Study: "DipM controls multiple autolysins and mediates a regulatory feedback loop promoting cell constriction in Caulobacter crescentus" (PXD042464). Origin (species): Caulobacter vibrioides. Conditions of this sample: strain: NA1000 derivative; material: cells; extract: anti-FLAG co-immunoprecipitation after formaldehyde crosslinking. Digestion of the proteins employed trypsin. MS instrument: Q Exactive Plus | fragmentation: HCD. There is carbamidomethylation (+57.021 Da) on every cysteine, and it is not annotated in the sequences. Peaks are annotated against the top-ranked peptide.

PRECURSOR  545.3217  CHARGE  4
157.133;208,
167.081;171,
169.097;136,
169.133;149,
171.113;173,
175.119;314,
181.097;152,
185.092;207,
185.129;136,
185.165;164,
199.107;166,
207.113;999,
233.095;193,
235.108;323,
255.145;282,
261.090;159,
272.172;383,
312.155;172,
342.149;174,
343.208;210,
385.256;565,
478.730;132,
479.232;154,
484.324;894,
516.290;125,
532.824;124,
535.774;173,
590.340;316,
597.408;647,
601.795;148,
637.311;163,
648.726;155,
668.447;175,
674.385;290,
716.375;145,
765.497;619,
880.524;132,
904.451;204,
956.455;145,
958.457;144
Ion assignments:
* 175.119 = y1 +R
* 272.172 = y2 +P
* 385.256 = y3 +L
* 484.324 = y4 +V
* 597.408 = y5 +L
* 668.447 = y6 +A
* 765.497 = y7 +P
* 880.524 = y8 +D
* 648.726 = y18(3+)
* 235.108 = b2 +YA
* 255.145 = y2-NH3
* 207.113 = a2
* 157.133 = internal-AL-CO
* 169.097 = internal-AP
* 171.113 = internal-PT-CO
* 181.097 = internal-PT-H2O
* 185.129 = internal-AL
* 199.107 = internal-PT
* 312.155 = internal-PVD
Proposed peptide: YAPTVKDKAKPVDPALVLPR, probability 0.90
Modifications: none | Elemental formula: C101H168N26O27 | Mass error: +0.2 ppm | Matched intensity: 64% | Bonds covered: 9 of 19 | Order not shown by the fragments: Y1-A2, P3-V12